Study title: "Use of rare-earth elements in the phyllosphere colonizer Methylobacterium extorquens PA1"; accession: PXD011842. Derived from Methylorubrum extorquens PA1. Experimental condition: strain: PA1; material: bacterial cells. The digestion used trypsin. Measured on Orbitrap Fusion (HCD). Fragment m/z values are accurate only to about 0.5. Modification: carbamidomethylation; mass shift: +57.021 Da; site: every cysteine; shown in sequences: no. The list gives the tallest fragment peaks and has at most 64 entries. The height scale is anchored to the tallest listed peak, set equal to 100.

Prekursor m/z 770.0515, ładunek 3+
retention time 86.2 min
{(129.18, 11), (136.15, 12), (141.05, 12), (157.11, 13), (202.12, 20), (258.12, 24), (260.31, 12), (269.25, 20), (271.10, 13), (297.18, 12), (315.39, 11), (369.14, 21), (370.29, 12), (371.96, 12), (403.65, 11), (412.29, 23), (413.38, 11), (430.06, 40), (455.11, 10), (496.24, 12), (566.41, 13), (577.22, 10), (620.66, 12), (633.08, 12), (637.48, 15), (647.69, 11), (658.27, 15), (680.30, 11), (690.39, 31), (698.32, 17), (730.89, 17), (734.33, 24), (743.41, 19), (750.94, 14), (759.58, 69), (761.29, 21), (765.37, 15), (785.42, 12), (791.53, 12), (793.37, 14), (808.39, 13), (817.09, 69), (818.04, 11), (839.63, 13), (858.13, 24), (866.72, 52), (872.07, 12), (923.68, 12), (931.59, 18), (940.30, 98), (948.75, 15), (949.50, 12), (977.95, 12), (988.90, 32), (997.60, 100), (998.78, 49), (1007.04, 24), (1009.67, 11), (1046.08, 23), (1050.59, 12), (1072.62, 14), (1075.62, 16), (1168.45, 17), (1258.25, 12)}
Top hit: [+43.0058]-GTLDFVDNRVDNQTGTMLLR 30%; alternatively none of these 70%
Measured neutral mass: 2307.133 Da
Assignments:
mz,ion
157.11,y1-H2O
202.12,b2
271.10,y2-NH3
297.18,b3-H2O
430.06,b4
577.22,b5
658.27,b6-H2O
690.39,y6
759.58,y13 2+ or b13 2+
791.53,y7
817.09,y14 2+
866.72,y15 2+
940.30,y16 2+
997.60,y17 2+